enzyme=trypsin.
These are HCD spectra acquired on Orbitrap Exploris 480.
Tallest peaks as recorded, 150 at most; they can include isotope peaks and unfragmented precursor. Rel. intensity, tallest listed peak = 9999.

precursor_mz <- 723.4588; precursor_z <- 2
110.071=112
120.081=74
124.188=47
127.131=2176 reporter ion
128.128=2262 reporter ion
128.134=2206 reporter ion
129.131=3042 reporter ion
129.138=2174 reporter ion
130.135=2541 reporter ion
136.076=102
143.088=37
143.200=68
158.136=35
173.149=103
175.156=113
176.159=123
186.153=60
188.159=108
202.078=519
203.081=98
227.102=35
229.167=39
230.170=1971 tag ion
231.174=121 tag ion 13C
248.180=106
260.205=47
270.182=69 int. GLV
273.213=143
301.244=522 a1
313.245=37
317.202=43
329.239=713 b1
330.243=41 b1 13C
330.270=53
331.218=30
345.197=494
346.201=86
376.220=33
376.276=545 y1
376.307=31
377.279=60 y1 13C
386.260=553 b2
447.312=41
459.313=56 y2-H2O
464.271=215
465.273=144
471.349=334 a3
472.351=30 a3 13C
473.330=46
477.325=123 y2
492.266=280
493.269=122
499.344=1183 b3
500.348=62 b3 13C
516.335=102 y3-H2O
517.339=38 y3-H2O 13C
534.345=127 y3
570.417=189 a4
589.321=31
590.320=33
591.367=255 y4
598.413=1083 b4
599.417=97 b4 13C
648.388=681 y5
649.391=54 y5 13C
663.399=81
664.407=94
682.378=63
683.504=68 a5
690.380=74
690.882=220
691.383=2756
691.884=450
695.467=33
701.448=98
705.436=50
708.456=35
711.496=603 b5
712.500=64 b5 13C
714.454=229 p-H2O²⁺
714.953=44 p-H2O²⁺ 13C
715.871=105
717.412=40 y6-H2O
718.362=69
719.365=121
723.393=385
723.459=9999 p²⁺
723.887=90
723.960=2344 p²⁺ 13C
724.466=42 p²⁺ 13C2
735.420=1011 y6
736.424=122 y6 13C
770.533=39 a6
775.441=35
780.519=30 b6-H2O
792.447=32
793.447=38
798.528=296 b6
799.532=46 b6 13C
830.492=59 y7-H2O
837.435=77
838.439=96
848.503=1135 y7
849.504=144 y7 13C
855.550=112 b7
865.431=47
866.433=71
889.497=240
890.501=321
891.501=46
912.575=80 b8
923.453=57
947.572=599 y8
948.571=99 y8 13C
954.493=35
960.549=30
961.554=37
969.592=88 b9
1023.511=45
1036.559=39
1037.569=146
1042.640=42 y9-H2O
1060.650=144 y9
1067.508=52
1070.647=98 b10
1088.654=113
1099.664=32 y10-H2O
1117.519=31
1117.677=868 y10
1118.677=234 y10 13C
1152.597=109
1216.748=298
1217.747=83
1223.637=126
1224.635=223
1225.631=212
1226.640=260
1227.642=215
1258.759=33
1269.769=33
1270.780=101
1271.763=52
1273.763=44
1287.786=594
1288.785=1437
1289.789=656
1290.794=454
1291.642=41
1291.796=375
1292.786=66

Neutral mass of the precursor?
1444.903 Da, obtained as 2 × (m/z − 1.00728).

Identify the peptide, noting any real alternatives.
[TMT6plex]-VGLVLSGGGTK[TMT6plex] [0.99]

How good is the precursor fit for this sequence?
The computed m/z is 723.4582; the error is therefore +0.8 ppm.